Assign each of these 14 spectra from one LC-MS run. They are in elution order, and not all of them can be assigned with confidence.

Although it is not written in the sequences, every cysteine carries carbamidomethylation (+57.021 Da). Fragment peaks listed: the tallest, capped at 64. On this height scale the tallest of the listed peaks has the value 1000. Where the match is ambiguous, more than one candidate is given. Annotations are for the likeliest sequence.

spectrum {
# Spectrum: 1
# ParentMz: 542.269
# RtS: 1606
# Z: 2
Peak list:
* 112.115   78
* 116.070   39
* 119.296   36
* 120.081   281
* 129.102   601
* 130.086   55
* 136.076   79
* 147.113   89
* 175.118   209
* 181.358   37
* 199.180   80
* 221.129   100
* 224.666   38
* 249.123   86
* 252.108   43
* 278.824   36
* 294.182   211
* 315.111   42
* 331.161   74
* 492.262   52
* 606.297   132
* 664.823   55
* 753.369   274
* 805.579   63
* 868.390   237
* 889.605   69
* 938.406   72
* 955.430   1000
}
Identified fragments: y1 = 175.118, y4 = 492.262, y5 = 606.297, y6 = 753.369, y7 = 868.390, y8 = 955.430, b3 = 331.161, y8-NH3 = 938.406, F immonium = 120.081
Hits:
- KSDFNMSVR	confident
Protein match: Uncharacterized protein (TPE_0042, S5ZR86)
Location: 14-22
Observed mass: 1082.523 Da
Residues whose order the peaks leave open: M6-V8

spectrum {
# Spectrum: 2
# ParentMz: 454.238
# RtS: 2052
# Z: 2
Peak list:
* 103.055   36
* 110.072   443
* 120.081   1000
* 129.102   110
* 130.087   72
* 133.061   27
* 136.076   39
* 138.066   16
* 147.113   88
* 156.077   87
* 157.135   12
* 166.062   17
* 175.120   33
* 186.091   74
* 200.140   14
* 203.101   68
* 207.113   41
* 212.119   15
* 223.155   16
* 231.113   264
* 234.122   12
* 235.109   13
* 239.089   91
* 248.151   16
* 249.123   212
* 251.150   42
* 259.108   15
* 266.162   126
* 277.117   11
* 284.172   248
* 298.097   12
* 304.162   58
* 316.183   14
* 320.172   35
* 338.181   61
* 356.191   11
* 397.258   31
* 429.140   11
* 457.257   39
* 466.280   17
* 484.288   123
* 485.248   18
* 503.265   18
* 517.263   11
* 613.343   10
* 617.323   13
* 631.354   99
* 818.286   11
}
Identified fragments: y1 = 147.113, y2 = 284.172, y3 = 397.258, y4 = 484.288, y5 = 631.354, y5 2+ = 316.183, b2 = 277.117, y1-H2O = 129.102, y1-NH3 = 130.087, y2-H2O = 266.162, y4-H2O = 466.280, y5-H2O = 613.343, b2-H2O = 259.108, a2 = 249.123, internal FS-CO = 207.113, internal IH-CO = 223.155, internal FS = 235.109, internal IH = 251.150, internal SIH-H2O = 320.172, internal SIH = 338.181, internal FSIH = 485.248, H immonium = 110.072, F immonium = 120.081
Hits:
- EFFSIHK	confident
Protein match: DUF4198 domain-containing protein (TPE_0382, S5ZY15)
Location: 69-75
Observed mass: 906.461 Da
Residues whose order the peaks leave open: E1-F2

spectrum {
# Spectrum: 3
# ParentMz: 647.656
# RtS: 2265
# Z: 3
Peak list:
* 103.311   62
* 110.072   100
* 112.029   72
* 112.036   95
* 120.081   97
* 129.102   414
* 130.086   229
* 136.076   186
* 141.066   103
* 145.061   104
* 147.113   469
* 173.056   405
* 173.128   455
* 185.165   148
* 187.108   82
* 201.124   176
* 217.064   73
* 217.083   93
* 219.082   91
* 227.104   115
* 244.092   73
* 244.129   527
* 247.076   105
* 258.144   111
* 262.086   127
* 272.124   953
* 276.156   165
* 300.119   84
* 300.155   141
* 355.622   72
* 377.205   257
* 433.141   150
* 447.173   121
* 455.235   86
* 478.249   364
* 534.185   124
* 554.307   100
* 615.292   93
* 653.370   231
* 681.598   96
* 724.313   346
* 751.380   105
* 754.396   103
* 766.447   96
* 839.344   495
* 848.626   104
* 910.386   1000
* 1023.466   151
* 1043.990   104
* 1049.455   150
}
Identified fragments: y1 = 147.113, y4 = 455.235, y5 = 554.307, y6 = 653.370, y7 = 766.447, b2 = 262.086, b4 = 447.173, y1-H2O = 129.102, y1-NH3 = 130.086, H immonium = 110.072
Hits:
- M[Oxidation]NANIGTDGADVLVVNGHK	fairly confident
Protein match: Glyceraldehyde-3-phosphate dehydrogenase (gap, S5ZNU1)
Location: 78-96
Observed mass: 1939.946 Da
Residues whose order the peaks leave open: M1-N2, A3-N4, I5-V12, N16-H18
Looks chimeric with: DGVIADMDTTEK (2+), giving b2 = 173.056, b3 = 272.124, y2 = 276.156, y3 = 377.205, y4 = 478.249, y7 = 839.344, y8 = 910.386, y9 = 1023.466

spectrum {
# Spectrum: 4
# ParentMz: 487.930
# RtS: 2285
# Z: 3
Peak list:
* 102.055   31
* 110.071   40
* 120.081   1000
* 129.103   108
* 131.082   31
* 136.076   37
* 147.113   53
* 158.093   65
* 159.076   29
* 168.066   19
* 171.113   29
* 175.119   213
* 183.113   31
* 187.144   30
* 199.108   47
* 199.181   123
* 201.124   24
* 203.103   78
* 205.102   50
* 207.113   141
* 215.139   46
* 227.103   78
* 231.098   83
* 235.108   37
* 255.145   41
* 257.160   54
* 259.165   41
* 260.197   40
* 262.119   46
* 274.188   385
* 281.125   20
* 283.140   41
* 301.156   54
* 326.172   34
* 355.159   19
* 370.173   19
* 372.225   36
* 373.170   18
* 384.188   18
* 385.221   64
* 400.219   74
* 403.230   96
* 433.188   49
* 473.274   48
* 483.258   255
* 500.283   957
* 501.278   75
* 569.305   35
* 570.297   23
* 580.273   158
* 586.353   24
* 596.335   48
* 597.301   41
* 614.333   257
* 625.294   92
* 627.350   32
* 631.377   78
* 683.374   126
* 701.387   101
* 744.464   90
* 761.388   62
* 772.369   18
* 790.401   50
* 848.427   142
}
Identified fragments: y1 = 175.119, y2 = 274.188, y3 = 403.230, y4 = 500.283, y5 = 614.333, y6 = 761.388, y7 = 848.427, b4 = 400.219, b7 = 701.387, y1-NH3 = 158.093, y2-NH3 = 257.160, y3-H2O = 385.221, y5-NH3 = 597.301, b3-H2O = 283.140, b5-H2O = 483.258, b6-H2O = 596.335, b7-H2O = 683.374, a4 = 372.225, internal VT-H2O = 183.113, internal TI-CO = 187.144, internal PE-CO = 199.108, internal VT = 201.124, internal SF-CO = 207.113, internal TI = 215.139, internal PE = 227.103, internal SF = 235.108, internal FN = 262.119, internal PEV = 326.172, internal GDVT = 373.170, E immonium = 102.055, F immonium = 120.081
Hits:
- KGDVTISFNPEVR	confident
Protein match: Phosphatase/nucleotidase (TPE_0660, S6A320)
Location: 476-488
Observed mass: 1460.768 Da
Residues whose order the peaks leave open: K1-V4, T5-I6

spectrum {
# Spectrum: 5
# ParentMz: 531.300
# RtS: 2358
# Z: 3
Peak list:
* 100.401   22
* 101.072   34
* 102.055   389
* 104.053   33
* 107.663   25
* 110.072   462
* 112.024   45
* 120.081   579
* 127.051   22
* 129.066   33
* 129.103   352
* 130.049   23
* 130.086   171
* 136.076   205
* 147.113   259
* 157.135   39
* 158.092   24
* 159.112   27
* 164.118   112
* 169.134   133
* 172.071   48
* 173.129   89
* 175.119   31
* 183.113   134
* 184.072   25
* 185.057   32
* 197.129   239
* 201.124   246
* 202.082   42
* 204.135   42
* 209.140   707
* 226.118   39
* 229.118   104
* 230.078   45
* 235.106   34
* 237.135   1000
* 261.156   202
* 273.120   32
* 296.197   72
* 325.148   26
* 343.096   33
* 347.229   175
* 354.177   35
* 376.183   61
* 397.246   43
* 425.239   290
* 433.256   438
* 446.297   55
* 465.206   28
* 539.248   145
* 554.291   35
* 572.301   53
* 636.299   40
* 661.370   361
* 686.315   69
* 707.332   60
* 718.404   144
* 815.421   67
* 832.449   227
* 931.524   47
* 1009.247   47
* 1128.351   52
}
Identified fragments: y1 = 147.113, y3 = 347.229, y4 = 446.297, y7 = 718.404, y8 = 832.449, y9 = 931.524, b2 = 237.135, b4 = 433.256, b6 = 661.370, y1-H2O = 129.103, y1-NH3 = 130.086, y8-NH3 = 815.421, a2 = 209.140, internal VP-CO = 169.134, internal NG = 172.071, internal TV-CO = 173.129, internal TV-H2O = 183.113, internal VP = 197.129, internal TV = 201.124, internal VE = 229.118, internal GNT = 273.120, internal VPV = 296.197, internal PVVE = 425.239, E immonium = 102.055, H immonium = 110.072
Hits:
- HVPVVEVNGNTVTVK	confident
Protein match: Desulfoferrodoxin/neelaredoxin (TPE_0071, S6A7S0)
Location: 50-64
Observed mass: 1590.878 Da
Residues whose order the peaks leave open: H1-V2, P3-V4, V5-E6, G9-T11, T13-V14
Looks chimeric with: NDFFYDGGK (2+), giving y2 = 204.135, b2 = 230.078, y3 = 261.156, y4 = 376.183, y5 = 539.248, y6 = 686.315

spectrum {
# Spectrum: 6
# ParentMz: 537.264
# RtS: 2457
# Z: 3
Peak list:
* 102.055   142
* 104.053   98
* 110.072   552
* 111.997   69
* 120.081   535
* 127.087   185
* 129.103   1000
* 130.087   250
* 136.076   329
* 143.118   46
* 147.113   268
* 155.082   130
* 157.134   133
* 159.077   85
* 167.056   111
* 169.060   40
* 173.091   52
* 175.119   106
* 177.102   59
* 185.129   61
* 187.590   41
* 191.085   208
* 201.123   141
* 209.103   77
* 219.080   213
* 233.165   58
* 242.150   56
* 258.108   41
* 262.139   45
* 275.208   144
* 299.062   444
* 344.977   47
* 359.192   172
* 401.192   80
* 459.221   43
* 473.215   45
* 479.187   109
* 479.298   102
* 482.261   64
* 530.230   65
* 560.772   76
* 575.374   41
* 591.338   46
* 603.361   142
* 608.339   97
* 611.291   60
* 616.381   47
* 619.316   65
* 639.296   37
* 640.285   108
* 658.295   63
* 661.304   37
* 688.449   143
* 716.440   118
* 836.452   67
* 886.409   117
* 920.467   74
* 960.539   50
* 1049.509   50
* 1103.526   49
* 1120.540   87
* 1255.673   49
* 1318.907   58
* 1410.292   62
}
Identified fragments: y1 = 147.113, y4 = 482.261, y5 = 619.316, y8 = 920.467, y9 = 1049.509, y10 = 1120.540, y10 2+ = 560.772, b2 = 219.080, y1-H2O = 129.103, y1-NH3 = 130.087, y10-NH3 = 1103.526, b2-CH4SO = 155.082, a2 = 191.085, internal AEG = 258.108, internal HATY = 473.215, E immonium = 102.055, M immonium = 104.053, H immonium = 110.072, Y immonium = 136.076
Hits:
- M[Oxidation]ASAIAEGMLHATYK	confident
Protein match: Probable cytosol aminopeptidase (pepA, S5ZYP5)
Location: 103-117
Observed mass: 1608.770 Da
Residues whose order the peaks leave open: M1-A2, S3-I5, G8-L10, A12-Y14
Looks chimeric with: GSFHTGALDLEGFKK (3+), giving y2 = 275.208, y4 = 479.298, y5 = 608.339, b7 = 658.295, y7 = 836.452, b9 = 886.409

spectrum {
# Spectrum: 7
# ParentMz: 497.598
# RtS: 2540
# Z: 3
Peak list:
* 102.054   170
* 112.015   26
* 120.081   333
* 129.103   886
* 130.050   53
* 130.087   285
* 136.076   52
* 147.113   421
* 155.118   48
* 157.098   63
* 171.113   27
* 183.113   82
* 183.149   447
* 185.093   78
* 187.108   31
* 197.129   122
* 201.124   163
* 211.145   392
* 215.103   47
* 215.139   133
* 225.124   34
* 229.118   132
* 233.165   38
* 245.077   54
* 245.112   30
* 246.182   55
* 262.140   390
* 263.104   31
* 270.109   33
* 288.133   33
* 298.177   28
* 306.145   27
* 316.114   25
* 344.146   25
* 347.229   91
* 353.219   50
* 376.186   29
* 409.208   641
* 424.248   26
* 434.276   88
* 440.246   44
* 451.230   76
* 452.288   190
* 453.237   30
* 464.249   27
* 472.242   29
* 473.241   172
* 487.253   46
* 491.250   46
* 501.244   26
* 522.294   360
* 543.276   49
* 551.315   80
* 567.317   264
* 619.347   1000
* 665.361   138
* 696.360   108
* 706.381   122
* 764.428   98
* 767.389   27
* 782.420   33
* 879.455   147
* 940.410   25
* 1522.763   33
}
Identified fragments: y1 = 147.113, y2 = 262.140, y3 = 409.208, y4 = 522.294, y5 = 619.347, y6 = 706.381, y1-H2O = 129.103, y1-NH3 = 130.087, y2-NH3 = 245.112, b2-H2O = 225.124, b3-H2O = 353.219, b4-H2O = 452.288, b5-H2O = 567.317, b6-H2O = 696.360, b7-H2O = 767.389, a1 = 102.054, a2 = 215.139, internal SP-CO = 157.098, internal PL-CO = 183.149, internal SP = 185.093, internal VD-CO = 187.108, internal PL = 211.145, internal VD = 215.103, internal DE = 245.077, internal FD = 263.104, internal SPL = 298.177, internal DEA = 316.114, internal VDE = 344.146, internal LFD = 376.186, internal KVDE = 472.242, internal PLFD = 473.241, F immonium = 120.081
Hits:
- ELKVDEASPLFDK	confident
Protein match: Histidine kinase/HSP90-like ATPase domain-containing protein (TPE_1496, S6A404)
Location: 6-18
Observed mass: 1489.772 Da
Residues whose order the peaks leave open: E1-A7
Looks chimeric with: LDVNGFTVK (2+), giving b2 = 229.118, y2 = 246.182, y3 = 347.229, y6 = 665.361, y7 = 764.428, y8 = 879.455

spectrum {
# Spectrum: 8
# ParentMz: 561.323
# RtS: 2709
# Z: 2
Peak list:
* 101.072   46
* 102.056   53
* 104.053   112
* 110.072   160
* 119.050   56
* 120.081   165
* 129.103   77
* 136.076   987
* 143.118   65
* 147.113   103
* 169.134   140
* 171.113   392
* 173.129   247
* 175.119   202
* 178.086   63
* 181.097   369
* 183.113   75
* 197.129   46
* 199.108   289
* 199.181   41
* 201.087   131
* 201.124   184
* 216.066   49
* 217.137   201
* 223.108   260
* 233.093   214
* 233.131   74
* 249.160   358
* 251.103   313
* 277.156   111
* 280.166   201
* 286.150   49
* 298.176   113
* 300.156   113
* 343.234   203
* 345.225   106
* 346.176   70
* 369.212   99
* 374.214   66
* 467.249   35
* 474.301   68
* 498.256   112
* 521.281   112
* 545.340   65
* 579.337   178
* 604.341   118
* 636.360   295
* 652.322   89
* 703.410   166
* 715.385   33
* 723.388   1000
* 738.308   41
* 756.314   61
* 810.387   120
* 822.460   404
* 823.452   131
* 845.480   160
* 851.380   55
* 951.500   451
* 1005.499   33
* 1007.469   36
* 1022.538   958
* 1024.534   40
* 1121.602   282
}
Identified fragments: y1 = 147.113, y3 = 343.234, y6 = 604.341, y8 = 845.480, b2 = 277.156, y1-H2O = 129.103, y7-NH3 = 715.385, a2 = 249.160, Q immonium = 101.072, F immonium = 120.081, Y immonium = 136.076
Hits:
- YIIQGGFPVK	fairly confident
Protein match: UDP-N-acetylglucosamine 1-carboxyvinyltransferase (murA, S5ZQ82)
Location: 4-13
Observed mass: 1120.631 Da
Residues whose order the peaks leave open: Y1-I2, I3-Q4, G5-F7, P8-V9
Looks chimeric with: YSLPTVAEVSGPHGLR (3+), giving y1 = 175.119, b2 = 251.103, y3 = 345.225, y5 = 579.337, y6 = 636.360, y7 = 723.388, y8 = 822.460, y9 = 951.500, y10 = 1022.538, y11 = 1121.602

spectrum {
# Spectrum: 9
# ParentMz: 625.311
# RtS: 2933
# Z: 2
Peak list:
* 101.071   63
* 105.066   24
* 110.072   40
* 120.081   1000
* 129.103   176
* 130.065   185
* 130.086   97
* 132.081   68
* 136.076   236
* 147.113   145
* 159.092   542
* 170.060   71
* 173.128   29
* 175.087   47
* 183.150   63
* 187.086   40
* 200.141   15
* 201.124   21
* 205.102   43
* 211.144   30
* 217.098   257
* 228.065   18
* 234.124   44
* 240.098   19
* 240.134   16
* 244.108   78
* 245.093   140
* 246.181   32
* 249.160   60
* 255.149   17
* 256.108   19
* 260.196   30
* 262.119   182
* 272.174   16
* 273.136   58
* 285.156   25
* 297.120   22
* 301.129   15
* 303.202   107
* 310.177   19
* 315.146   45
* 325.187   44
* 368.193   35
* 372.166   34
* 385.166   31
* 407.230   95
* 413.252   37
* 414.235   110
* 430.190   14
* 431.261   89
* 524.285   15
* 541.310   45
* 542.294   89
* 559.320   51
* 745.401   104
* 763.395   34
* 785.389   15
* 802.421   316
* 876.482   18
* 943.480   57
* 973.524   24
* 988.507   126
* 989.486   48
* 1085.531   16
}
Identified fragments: y1 = 147.113, y2 = 246.181, y3 = 303.202, y4 = 431.261, y5 = 559.320, y6 = 745.401, y7 = 802.421, y8 = 988.507, b2 = 262.119, y1-H2O = 129.103, y1-NH3 = 130.086, y4-H2O = 413.252, y4-NH3 = 414.235, y5-NH3 = 542.294, y7-NH3 = 785.389, b2-H2O = 244.108, b2-NH3 = 245.093, b3-H2O = 430.190, a2 = 234.124, internal NW-CO = 273.136, internal QGV = 285.156, internal NW = 301.129, internal WQ = 315.146, internal GWQ = 372.166, Q immonium = 101.071, F immonium = 120.081, W immonium = 159.092
Hits:
- FNWGWQQGVK	confident
Protein match: Membrane lipoprotein TmpC (TPE_1411, S6A3W3)
Location: 178-187
Observed mass: 1248.607 Da
Residues whose order the peaks leave open: F1-N2

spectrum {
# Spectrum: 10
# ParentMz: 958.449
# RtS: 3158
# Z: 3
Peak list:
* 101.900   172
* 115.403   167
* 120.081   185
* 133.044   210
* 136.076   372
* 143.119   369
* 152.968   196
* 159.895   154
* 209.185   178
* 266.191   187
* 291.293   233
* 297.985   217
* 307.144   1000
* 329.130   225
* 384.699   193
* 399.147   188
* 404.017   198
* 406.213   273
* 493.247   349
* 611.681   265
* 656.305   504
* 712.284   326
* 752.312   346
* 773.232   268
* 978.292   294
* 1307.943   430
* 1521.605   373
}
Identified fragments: y2 = 307.144, y3 = 406.213, y4 = 493.247, y5 = 656.305, b3-H2O = 266.191, a2 = 143.119, C(cam) immonium = 133.044, Y immonium = 136.076
Hits:
- AVIVNHCSNVTGSICDLDYVYSVCK	tentative
Observed mass: 2872.325 Da

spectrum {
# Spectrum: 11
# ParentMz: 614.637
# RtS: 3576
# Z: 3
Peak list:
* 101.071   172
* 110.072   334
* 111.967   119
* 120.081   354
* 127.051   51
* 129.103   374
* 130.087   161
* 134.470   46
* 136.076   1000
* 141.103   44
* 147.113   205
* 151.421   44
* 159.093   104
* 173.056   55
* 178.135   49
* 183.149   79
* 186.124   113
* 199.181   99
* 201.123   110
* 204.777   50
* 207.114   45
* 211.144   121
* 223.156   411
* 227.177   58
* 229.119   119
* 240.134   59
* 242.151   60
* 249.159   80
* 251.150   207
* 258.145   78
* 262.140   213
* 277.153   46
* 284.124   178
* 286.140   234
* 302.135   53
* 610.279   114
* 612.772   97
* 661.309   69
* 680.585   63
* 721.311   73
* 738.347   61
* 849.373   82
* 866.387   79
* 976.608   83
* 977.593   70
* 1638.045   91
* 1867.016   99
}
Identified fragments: y1 = 147.113, y2 = 262.140, y5 = 610.279, y6 = 738.347, b2 = 173.056, b3 = 286.140, y1-H2O = 129.103, y1-NH3 = 130.087, y6-NH3 = 721.311, y7-NH3 = 849.373, a3 = 258.145, internal LL-CO = 199.181, internal DL-CO = 201.123, internal LL = 227.177, internal DL = 229.119, internal LQ = 242.151, internal YL-CO = 249.159, internal YL = 277.153, internal DSV-H2O = 284.124, internal DSV = 302.135, Q immonium = 101.071, F immonium = 120.081, Y immonium = 136.076
Hits:
- GDLLDSVYLQQNSFDK	fairly confident
Protein match: V-type ATP synthase alpha chain (atpA, S6A0N7)
Location: 487-502
Observed mass: 1840.889 Da
Residues whose order the peaks leave open: G1-D2, L4-Q10, N12-F14

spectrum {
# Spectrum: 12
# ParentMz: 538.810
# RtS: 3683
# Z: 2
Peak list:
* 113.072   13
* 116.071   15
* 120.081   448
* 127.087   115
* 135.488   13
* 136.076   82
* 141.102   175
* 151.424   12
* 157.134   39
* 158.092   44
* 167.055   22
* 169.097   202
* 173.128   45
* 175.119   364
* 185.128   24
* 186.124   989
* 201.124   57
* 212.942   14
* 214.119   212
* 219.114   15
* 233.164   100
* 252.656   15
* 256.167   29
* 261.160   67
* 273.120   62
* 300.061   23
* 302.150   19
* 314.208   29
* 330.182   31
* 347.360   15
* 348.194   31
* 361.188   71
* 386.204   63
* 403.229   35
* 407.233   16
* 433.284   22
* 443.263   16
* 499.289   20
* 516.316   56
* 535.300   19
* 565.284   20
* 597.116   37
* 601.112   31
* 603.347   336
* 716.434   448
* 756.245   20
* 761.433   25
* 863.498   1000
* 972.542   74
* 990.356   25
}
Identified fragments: y1 = 175.119, y3 = 403.229, y4 = 516.316, y5 = 603.347, y6 = 716.434, y7 = 863.498, b2 = 214.119, b3 = 361.188, y1-NH3 = 158.092, y2-NH3 = 273.120, y3-NH3 = 386.204, y4-NH3 = 499.289, a2 = 186.124, internal LS-CO = 173.128, internal LS = 201.124, internal FL-CO = 233.164, internal FL = 261.160, internal LSL = 314.208, internal FLS-H2O = 330.182, internal FLS = 348.194, F immonium = 120.081
Hits:
- NVFLSLLDR	confident
Protein match: DUF3108 domain-containing protein (TPE_1943, S5ZP73)
Location: 86-94
Observed mass: 1075.605 Da
Residues whose order the peaks leave open: N1-V2, L7-D8

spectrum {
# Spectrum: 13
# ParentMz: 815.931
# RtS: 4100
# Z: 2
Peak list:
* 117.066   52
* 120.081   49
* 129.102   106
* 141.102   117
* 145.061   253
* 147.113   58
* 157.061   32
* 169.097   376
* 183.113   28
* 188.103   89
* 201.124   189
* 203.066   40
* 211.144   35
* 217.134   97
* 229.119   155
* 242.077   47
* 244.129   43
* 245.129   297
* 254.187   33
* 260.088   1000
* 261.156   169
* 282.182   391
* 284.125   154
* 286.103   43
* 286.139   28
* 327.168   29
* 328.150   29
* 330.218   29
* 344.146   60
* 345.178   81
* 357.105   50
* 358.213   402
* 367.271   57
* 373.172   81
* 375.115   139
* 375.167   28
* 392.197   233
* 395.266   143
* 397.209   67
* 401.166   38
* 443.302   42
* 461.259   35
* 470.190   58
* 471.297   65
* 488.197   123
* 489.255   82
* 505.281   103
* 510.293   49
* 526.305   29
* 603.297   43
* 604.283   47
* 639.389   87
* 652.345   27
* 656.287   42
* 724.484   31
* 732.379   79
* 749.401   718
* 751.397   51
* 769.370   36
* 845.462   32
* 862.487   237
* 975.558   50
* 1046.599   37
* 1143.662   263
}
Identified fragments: y1 = 147.113, y2 = 261.156, y3 = 392.197, y4 = 505.281, y5 = 652.345, y6 = 749.401, y7 = 862.487, y9 = 1046.599, y10 = 1143.662, b2 = 145.061, b3 = 260.088, b4 = 373.172, b5 = 488.197, b7 = 656.287, b8 = 769.370, y1-H2O = 129.102, y2-NH3 = 244.129, y3-NH3 = 375.167, y6-NH3 = 732.379, y7-NH3 = 845.462, b3-H2O = 242.077, b5-H2O = 470.190, a2 = 117.066, a4 = 345.178, internal PA-CO = 141.102, internal PA = 169.097, internal DL-CO = 201.124, internal LP = 211.144, internal PF-CO = 217.134, internal DL = 229.119, internal PF = 245.129, internal PAI = 282.182, internal DPA = 284.125, internal GDL = 286.139, internal DLD = 344.146, internal LPF = 358.213, internal PAIL = 395.266, internal LDPA = 397.209, internal GDLD = 401.166, internal ILPF = 471.297, internal PFIM = 489.255, internal PFIMN = 603.297, internal PAILPF = 639.389, F immonium = 120.081
Hits:
- SGDLDPAILPFIMNK	confident
Protein match: Acetate kinase (ackA, S5ZP21)
Location: 242-256
Observed mass: 1629.847 Da
Residues whose order the peaks leave open: S1-G2

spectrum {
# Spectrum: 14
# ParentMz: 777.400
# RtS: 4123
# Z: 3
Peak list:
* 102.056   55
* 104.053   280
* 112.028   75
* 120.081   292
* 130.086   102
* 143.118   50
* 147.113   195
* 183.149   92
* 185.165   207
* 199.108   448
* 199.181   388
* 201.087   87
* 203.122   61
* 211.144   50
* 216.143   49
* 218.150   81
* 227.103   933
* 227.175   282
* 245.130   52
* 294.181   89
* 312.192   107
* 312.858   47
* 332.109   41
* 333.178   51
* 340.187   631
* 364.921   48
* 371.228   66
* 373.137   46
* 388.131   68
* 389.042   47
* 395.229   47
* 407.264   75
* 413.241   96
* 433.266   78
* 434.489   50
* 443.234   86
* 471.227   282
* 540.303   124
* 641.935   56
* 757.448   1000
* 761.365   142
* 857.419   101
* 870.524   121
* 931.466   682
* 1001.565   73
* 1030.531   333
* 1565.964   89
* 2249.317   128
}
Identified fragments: y1 = 147.113, y6 = 761.365, y8 = 931.466, y9 = 1030.531, b2 = 227.175, b8 = 857.419, y1-NH3 = 130.086, y3-H2O = 371.228, a2 = 199.181, internal SED = 332.109, internal NEE = 373.137, internal EEE = 388.131, E immonium = 102.056, M immonium = 104.053
Hits:
- ILAEVSEDLGAAMVGINEEEIK	fairly confident
Protein match: Pyridoxal 5'-phosphate synthase subunit PdxS (pdxS, S6A3I1)
Location: 253-274
Observed mass: 2329.178 Da
Residues whose order the peaks leave open: A3-D8, L9-M13, G15-I16, N17-I21

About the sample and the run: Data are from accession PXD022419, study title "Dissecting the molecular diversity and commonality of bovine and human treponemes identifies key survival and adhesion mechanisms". Conditions of this sample: organism: Treponema pedis; material: cell pellet. Digestion enzyme: trypsin. Acquisition was done on Q Exactive.